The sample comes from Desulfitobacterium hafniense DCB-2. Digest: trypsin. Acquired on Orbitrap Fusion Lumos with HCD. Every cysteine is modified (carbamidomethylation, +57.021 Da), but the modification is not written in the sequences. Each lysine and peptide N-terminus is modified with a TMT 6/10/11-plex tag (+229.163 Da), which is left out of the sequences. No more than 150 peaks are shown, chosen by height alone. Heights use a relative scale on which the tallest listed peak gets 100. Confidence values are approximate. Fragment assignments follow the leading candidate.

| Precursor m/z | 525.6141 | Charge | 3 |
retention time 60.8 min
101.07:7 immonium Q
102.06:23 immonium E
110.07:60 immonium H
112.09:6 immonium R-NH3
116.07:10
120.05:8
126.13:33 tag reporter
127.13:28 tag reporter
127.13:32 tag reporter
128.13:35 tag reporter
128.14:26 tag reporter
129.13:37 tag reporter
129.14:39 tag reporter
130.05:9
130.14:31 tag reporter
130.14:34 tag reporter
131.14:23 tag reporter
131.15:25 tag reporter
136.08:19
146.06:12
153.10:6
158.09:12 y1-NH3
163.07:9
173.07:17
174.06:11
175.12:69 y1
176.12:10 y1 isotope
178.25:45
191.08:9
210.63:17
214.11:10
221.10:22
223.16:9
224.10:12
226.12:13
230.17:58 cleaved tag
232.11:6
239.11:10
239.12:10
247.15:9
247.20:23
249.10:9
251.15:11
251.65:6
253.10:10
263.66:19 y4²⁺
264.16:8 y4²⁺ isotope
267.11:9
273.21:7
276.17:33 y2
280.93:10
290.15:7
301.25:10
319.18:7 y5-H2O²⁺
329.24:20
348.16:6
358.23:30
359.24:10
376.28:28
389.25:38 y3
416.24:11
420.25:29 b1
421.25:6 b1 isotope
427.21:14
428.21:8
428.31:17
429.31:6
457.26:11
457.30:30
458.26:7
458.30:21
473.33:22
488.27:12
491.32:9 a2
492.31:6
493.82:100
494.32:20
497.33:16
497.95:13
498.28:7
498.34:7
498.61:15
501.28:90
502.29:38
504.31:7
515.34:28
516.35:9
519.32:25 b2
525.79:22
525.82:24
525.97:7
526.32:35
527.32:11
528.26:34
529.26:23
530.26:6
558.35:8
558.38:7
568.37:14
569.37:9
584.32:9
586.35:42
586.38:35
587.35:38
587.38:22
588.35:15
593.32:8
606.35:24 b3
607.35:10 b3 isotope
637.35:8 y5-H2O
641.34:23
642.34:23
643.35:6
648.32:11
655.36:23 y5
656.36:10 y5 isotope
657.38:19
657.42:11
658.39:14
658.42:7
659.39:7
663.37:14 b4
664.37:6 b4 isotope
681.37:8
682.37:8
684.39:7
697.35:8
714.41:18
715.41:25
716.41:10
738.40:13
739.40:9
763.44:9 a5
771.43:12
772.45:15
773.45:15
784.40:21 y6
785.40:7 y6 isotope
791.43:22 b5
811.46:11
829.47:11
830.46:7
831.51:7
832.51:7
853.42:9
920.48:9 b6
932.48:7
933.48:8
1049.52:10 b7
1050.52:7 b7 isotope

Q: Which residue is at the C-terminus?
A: It is arginine (R).

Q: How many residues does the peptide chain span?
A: A total of 11 residues.

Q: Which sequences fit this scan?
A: {"W(kyn)VSGQEEHITR": "fairly confident"}